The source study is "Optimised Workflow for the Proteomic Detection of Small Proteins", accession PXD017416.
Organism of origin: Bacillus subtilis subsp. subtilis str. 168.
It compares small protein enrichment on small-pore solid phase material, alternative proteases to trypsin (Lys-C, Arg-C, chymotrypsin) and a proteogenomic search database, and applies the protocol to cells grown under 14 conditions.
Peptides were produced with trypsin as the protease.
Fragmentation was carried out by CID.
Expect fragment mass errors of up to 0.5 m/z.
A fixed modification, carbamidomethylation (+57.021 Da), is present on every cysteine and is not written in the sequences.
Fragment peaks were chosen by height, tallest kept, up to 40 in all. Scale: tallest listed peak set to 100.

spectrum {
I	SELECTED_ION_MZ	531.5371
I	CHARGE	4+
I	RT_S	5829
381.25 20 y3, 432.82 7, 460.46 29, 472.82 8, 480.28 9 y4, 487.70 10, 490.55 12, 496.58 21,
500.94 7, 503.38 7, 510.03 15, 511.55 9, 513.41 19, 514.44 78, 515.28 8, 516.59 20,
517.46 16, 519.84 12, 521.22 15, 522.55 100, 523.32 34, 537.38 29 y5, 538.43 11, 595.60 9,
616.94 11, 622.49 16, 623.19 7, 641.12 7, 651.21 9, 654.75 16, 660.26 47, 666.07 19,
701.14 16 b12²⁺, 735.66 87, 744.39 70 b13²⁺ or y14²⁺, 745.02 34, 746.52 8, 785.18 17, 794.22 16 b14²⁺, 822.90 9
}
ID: VSFFRTIHSIPDSVGVSFK
Assignment confidence: 90%
PTMs: none; Chemical formula: C99H151N25O27; Monoisotopic mass: 2122.1211 Da; Intensity explained: 18%; Cleavages seen: 4 of 18; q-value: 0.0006; Protein: Ribonuclease J2 (rnjB, O31760); Protein's organism: Bacillus subtilis; Observed mass: 2122.119 Da